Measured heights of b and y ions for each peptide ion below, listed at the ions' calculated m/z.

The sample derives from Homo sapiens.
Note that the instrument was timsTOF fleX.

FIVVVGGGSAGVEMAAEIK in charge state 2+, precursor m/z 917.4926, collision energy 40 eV
672.41 999 b7
791.40 200 y7
816.46 466 b9
887.50 166 b10
944.52 766 b11
947.49 400 y9
1018.52 466 y10
1105.56 666 y11
1219.60 899 y13

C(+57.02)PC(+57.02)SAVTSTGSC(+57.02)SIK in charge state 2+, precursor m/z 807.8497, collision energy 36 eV
776.31 571 b7
839.39 833 y8
940.44 951 y9
1039.51 999 y10
1110.55 785 y11

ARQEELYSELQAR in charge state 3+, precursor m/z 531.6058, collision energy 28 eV
485.25 426 b4
619.31 213 y10++
866.44 999 y7
890.44 802 b7
977.47 737 b8
979.52 491 y8
1106.51 197 b9
1108.56 393 y9

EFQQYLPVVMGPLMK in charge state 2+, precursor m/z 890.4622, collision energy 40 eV
676.35 205 y6
874.49 32 y8
906.44 129 b7
971.54 999 y9
1005.50 76 b8
1084.63 231 y10
1104.57 79 b9

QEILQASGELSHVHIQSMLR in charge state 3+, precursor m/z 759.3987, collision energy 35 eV
832.93 999 y15++
884.48 552 y7
896.96 670 y16++
929.48 552 b17++
953.50 588 y17++
956.47 388 b9
983.55 129 y8
995.00 329 b18++
1010.04 259 y18++
1051.54 259 b19++
1074.57 623 y19++
1120.60 188 y9

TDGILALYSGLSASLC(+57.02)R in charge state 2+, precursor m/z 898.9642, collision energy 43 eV
847.46 191 b8
863.44 226 y8
950.47 999 y9
991.51 573 b10
1113.54 356 y10
1226.62 513 y11

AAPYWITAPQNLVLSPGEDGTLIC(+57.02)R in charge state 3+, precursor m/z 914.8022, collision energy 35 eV
934.98 999 y17++
970.50 548 y18++
971.50 344 b9
1020.48 398 y9
1021.02 709 y19++
1077.56 526 y20++
1117.53 279 y10
1170.60 279 y21++
1204.56 666 y11
1213.60 612 b11

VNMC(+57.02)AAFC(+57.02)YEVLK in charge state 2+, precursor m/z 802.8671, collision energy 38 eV
794.33 661 b7
954.36 999 b8
958.47 573 y7
1029.51 735 y8
1100.54 764 y9
1260.58 367 y10

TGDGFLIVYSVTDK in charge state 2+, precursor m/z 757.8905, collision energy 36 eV
811.42 166 y7
924.50 756 y8
1037.59 999 y9
1053.53 384 b10
1152.59 128 b11
1368.67 256 b13

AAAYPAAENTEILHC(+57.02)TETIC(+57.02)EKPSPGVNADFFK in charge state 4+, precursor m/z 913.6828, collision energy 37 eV
857.40 159 b16++
960.44 883 b10
994.50 637 y9
1028.99 449 b19++
1081.53 999 y10
1178.58 449 y11

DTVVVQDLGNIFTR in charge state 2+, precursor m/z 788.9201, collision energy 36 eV
757.37 398 b7
820.47 673 y7
870.46 438 b8
927.48 693 b9
935.49 999 y8
1063.55 285 y9
1154.61 469 b11
1162.62 306 y10